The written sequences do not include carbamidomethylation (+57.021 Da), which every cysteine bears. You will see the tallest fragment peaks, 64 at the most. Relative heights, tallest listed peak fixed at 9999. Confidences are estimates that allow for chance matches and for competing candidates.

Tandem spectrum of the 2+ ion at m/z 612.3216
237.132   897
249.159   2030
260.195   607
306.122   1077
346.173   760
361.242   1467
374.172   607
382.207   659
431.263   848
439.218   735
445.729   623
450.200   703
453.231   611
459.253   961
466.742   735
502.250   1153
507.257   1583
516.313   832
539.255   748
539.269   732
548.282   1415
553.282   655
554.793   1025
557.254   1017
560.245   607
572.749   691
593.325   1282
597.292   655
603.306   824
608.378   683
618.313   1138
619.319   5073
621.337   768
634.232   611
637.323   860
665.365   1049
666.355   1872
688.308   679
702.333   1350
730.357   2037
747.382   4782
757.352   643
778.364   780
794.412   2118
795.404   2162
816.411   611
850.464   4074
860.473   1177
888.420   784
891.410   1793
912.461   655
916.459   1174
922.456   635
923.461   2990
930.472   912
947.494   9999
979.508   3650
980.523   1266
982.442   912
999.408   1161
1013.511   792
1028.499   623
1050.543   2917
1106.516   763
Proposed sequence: YLSIQACQIK, 99%
Modified residues: only the fixed ones
Elemental formula: C54H90N14O16S
Matched intensity: 33%
Observed mass: 1222.629 Da
Peak annotations: 947.494: y8 | 619.319: y5 | 747.382: y6 | 730.357: y6-NH3 | 249.159: a2 | 548.282: y4 | 860.473: y7 | 459.253: b4-H2O | 930.472: y8-NH3 | 346.173: b3-H2O | 260.195: y2

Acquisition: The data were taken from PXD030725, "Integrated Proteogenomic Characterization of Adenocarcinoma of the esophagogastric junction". The sample was prepared from Homo sapiens. Sample conditions: material: esophagogastric junction tissue. The proteins underwent trypsin digestion. The spectra were recorded on autoflex.